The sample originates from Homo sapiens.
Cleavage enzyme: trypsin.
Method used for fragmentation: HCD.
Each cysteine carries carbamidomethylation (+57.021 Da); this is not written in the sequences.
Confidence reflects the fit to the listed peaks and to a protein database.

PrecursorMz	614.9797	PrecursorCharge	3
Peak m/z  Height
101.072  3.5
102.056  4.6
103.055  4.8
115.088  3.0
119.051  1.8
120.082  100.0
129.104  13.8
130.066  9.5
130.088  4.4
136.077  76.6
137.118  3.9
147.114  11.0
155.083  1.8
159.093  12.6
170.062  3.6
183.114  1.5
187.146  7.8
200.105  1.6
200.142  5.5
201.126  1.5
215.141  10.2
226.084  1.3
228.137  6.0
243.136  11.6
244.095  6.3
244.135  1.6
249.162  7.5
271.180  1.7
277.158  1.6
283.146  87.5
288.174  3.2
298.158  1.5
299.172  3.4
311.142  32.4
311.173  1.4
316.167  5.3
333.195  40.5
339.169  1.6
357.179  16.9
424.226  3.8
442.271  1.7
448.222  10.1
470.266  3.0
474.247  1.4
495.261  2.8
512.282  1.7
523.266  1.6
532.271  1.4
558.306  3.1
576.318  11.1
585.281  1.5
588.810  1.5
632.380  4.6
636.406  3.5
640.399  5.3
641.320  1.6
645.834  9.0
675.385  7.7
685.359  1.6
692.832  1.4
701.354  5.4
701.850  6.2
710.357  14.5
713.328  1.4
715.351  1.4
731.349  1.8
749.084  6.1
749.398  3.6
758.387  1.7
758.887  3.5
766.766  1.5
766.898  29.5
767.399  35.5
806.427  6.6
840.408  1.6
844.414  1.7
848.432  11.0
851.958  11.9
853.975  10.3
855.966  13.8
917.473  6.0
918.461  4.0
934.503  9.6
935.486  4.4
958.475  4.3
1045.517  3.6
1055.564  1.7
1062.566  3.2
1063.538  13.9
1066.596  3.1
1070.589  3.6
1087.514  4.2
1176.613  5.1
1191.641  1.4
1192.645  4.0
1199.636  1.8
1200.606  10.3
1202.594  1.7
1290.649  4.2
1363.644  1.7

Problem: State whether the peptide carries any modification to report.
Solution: No, none to report.

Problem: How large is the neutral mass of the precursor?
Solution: 1841.917 Da, calculated as (m/z − 1.00728) × 3.

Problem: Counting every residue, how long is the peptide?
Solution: The peptide is 14 residues long.

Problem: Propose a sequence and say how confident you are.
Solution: FYLENLEQMVKDWK, probability 99%

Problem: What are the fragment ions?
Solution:
120.08: immonium F
283.15: a2
136.08: immonium Y
333.20: y2
767.40: y12++ iso1
311.14: b2
766.90: y12++
357.18: int(LEN)
710.36: y11++
1063.54: y8
129.10: y1-H2O
159.09: immonium W
243.14: int(LE)
576.32: y4
147.11: y1
848.43: y13++
215.14: int(LE-CO)
448.22: y3
645.83: y10++
675.39: y5
249.16: int(YL-CO)
806.43: y6
244.10: int(EN)
701.85: y11-H2O++ iso1
228.14: int(NL)
200.14: int(NL-CO)
701.35: y11-H2O++
316.17: y2-NH3
1176.61: y9
102.06: immonium E
130.09: y1-NH3
1290.65: y10
424.23: b3
1045.52: y8-H2O
101.07: immonium Q
558.31: y4-H2O
470.27: int(LENL)
758.39: y12-NH3++
339.17: int(LEN-H2O)
523.27: y8-H2O++
277.16: int(YL)
588.81: y9++
532.27: y8++
226.08: int(EN-H2O)